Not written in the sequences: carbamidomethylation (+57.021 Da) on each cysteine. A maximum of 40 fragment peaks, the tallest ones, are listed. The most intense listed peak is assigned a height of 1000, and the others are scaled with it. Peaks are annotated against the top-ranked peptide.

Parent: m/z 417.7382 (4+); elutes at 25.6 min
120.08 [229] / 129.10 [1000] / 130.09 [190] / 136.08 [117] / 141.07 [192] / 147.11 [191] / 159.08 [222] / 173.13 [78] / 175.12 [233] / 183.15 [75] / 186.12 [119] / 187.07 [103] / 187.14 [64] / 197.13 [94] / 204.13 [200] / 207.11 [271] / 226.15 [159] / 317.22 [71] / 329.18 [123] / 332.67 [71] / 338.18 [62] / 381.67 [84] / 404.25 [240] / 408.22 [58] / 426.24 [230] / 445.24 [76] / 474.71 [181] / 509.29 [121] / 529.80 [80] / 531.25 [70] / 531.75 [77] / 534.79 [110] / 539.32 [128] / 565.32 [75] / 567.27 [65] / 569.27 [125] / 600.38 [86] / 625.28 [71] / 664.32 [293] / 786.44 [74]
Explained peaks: 129.10 y1-H2O | 130.09 y1-NH3 | 147.11 y1 | 186.12 y2-H2O | 204.13 y2 | 317.22 y3 | 329.18 b3 | 404.25 y4 | 408.22 b4-H2O | 426.24 b4 | 529.80 y11(2+) | 534.79 b11(2+) | 539.32 b5 | 565.32 y12(2+) | 600.38 y6 | 786.44 y8
Best candidate: KAEPLASGKGEPVSLGK (secure, 99%)
Modified residues: none; Calculated mass: 1666.9254 Da; Explained intensity: 49%; Protein: G protein-regulated inducer of neurite outgrowth 1 (GPRIN1, Q7Z2K8); Protein positions: 677-693; Protein's organism: Homo sapiens; Residues the ladder does not order: K1-E3, S7-K9, G10-E11, P12-V13

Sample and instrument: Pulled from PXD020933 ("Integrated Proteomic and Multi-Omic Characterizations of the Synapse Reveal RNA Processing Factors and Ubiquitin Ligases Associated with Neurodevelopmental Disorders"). The study's record names Homo sapiens and Mus musculus. Sample details: strain: hiPSC-derived induced neurons; material: induced neurons; time: 3 weeks; extract: postsynaptic density fraction. The peptides result from digestion with trypsin. Data were collected with HCD fragmentation on Q Exactive.